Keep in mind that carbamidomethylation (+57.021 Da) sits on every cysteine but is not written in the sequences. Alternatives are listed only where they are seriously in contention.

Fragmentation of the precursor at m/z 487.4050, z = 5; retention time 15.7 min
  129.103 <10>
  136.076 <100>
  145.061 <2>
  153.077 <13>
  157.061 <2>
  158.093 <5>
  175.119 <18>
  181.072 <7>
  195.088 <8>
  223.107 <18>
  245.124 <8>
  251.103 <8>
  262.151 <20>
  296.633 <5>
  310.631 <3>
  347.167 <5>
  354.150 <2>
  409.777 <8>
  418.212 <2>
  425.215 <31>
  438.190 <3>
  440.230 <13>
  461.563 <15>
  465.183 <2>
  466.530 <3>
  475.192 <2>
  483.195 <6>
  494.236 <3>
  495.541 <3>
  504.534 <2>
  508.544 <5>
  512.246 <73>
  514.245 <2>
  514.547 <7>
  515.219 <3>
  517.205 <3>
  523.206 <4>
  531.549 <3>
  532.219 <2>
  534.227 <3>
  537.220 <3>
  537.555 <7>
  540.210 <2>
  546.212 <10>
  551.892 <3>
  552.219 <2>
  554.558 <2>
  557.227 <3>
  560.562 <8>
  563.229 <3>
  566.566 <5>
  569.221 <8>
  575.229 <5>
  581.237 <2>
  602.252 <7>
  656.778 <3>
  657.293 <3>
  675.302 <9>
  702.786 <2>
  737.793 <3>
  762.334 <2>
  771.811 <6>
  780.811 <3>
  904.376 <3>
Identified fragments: nothing assigned
Interpretation: none found

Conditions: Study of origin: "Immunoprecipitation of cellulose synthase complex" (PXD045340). Organism: Arabidopsis thaliana. Sample conditions: material: seedlings; genotype: expressing LTi6b-GFP; treatment: control bait LTi6b-GFP; time: 10 days old; extract: GFP-Trap immunoprecipitation, on-bead trypsin digest. Proteolysis was carried out with trypsin. Instrument: Q Exactive (fragmentation by HCD).